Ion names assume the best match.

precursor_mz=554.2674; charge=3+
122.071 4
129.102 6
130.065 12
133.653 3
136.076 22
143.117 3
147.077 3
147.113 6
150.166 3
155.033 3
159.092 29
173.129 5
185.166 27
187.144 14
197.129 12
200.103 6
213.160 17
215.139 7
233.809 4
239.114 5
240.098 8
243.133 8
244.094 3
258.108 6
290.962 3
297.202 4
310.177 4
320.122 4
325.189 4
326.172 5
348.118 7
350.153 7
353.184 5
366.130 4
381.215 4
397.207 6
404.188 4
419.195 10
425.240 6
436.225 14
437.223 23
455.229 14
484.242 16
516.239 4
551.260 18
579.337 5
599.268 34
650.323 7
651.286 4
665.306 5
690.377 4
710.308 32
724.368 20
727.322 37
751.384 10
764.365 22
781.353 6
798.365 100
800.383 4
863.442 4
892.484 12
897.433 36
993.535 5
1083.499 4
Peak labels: {"y7": 798.365, "y6": 727.322, "y8": 897.433, "y5": 599.268, "y6-NH3": 710.308, "Imm-W": 159.092, "a2": 185.166, "b6": 764.365, "Imm-Y": 136.076, "b2": 213.160, "y4": 484.242, "internal-YW": 350.153, "internal-N[Deamidated]SY-H2O": 348.118, "y1": 147.113, "internal-AQ": 200.103, "y13++": 781.353, "y1-H2O": 129.102, "y3": 397.207, "y9": 1083.499, "b7": 863.442, "internal-N[Deamidated]SY": 366.130, "y2": 310.177, "internal-QD": 244.094, "y2-NH3++": 147.077}
Sequence: VLN[Deamidated]SYWVAQDSSYK
How sure: probable
PTMs: deamidation on N3 | Theoretical neutral mass: 1659.7781 Da | Bond coverage: 11 of 13 | Neutral mass: 1659.780 Da

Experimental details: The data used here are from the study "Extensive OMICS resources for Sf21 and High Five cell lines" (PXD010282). The study covers Spodoptera frugiperda and Trichoplusia ni. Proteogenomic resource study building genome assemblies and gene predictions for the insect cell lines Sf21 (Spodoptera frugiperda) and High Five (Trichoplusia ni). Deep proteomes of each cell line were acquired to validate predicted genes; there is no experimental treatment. Sample details: strain: High Five; material: cells; extract: tryptic peptides, high pH reversed-phase prefractionated; method: MaxQuant Andromeda peak list, HCD FTMS. Protease: trypsin. Fragment peaks have been charge-reduced to 1+ wherever their charge could be determined.